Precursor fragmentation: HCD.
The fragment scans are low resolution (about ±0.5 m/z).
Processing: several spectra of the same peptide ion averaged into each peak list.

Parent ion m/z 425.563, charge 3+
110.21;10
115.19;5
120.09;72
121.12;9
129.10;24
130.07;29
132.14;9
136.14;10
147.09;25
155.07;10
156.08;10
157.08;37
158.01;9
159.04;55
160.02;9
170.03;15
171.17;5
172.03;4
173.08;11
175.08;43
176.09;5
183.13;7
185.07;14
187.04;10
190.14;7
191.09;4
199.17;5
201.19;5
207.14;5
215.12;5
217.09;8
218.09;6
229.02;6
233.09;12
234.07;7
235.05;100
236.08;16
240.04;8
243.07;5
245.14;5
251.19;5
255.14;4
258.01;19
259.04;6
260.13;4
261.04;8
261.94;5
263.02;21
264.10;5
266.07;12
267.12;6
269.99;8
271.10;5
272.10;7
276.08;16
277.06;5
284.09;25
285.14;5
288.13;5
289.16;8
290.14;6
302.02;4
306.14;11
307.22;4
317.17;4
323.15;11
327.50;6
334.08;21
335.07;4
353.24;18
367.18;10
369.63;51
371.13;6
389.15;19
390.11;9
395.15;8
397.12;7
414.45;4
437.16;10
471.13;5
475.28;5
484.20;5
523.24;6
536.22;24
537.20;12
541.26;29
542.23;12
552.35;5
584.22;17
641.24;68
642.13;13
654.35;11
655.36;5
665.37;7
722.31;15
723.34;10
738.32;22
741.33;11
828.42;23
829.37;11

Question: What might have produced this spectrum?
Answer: DFALSSIGSLHK [very strong, 99%]

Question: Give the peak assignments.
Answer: immonium F (120.09), y1-H2O (129.10), y1-NH3 (130.07), y1 (147.09), a2 (235.05), b2 (263.02), y2-H2O (266.07), y2 (284.09), a3 (306.14), b3 (334.08), y7^2 (371.13), y3 (397.12), y4 (484.20), y5-H2O (523.24), y5 (541.26), y5 M+1 (542.23), y6 (654.35), y6 M+1 (655.36), y7 (741.33), y8 (828.42), y8 M+1 (829.37)

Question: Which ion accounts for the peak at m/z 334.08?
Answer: The peak at m/z 334.08 is the ion b3, which here means the first 3 residues (DFA), charge 1+.

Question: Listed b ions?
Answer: b2 and b3.

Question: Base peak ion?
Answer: The peak at m/z 235.05 is assigned to a2, which represents the first 2 residues (DF), charge 1+, minus CO.

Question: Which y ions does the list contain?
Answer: y1, y2, y3, y4, y5, y6, y7 and y8.